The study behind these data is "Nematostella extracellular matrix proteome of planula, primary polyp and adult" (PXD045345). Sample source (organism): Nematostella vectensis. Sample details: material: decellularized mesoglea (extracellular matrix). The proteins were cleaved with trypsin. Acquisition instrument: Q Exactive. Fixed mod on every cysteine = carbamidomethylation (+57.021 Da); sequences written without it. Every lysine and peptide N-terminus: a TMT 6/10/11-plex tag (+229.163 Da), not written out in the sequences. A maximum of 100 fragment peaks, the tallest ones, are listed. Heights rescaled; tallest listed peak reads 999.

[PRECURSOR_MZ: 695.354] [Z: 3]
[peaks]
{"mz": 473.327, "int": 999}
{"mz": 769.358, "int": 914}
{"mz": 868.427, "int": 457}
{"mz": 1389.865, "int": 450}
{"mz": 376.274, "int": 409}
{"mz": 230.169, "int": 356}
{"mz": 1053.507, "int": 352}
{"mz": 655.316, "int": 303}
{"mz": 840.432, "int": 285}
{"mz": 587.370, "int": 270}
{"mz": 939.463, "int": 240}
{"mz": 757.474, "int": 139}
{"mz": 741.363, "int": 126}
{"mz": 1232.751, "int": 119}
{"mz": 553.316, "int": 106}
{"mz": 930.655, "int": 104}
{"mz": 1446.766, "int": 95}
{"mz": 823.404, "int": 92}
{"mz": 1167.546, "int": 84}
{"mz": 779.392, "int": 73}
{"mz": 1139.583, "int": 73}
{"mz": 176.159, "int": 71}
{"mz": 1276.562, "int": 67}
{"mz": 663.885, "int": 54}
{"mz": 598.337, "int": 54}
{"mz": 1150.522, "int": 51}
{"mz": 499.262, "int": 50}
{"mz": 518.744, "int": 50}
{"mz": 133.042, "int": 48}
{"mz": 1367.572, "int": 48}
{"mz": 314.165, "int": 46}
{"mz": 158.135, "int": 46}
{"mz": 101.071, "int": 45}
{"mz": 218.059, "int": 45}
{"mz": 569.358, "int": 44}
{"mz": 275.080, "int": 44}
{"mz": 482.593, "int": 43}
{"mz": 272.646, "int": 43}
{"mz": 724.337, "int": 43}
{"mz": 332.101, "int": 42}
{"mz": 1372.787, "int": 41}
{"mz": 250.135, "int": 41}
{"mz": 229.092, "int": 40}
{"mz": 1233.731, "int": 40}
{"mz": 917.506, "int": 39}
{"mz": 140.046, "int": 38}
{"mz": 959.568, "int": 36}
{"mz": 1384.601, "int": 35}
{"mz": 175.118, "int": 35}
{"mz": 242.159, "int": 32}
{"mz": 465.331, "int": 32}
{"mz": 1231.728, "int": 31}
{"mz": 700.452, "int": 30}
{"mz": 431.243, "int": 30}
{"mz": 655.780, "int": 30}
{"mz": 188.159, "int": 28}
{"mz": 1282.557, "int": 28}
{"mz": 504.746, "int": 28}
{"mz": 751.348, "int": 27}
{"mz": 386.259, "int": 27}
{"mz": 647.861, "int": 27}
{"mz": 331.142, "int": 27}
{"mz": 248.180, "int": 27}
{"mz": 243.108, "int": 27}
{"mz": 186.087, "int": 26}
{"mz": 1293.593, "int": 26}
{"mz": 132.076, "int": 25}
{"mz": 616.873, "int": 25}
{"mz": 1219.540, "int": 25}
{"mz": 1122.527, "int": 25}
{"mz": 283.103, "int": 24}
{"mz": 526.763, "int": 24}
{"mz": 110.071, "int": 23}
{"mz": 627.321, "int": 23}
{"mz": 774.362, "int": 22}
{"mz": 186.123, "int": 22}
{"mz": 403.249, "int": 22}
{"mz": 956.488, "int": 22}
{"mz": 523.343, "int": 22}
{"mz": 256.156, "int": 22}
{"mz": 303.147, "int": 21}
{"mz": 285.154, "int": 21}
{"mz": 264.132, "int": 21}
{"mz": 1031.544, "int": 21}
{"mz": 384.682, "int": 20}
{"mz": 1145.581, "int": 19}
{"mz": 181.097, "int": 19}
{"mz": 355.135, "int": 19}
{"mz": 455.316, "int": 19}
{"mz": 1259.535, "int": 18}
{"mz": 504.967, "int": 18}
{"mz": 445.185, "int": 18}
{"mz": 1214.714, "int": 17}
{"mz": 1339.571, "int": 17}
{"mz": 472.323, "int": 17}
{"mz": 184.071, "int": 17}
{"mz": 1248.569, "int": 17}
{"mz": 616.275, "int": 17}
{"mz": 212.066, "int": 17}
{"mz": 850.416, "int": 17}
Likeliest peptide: CHQNVANNCGINPK
Probability: 99%
Other possibilities: none
Modified residues: only the fixed ones | Elemental formula: C80[13C]8H144N26[15N]2O26S2 | Calculated monoisotopic mass: 2083.0457 Da | Bond coverage: 12 of 13 | Order taken from the database: C1-H2
Assignments: y1 376.274 | y2 473.327 | y3 587.370 | y4 700.452 | y5 757.474 | y6 917.506 | y7 1031.544 | y8 1145.581 | b2++ 264.132 | b3 655.316 | b4 769.358 | b5 868.427 | b6 939.463 | b7 1053.507 | b8 1167.546 | b10 1384.601 | y2-H2O 455.316 | y3-H2O 569.358 | b4-H2O 751.348 | b5-H2O 850.416 | b7-NH3++ 518.744 | b8-NH3 1150.522 | b9-NH3++ 655.780 | b10-NH3 1367.572 | a2 499.262 | a3 627.321 | a4 741.363 | a5 840.432 | AN internal 186.087 | CG internal 218.059 | NN internal 229.092 | QN internal 243.108 | NC internal 275.080 | NVA internal 285.154 | CGI internal 331.142 | NCG internal 332.101 | NCGI internal 445.185 | imm Q 101.071 | imm H 110.071 | imm C(cam) 133.042 | cleaved tag 230.169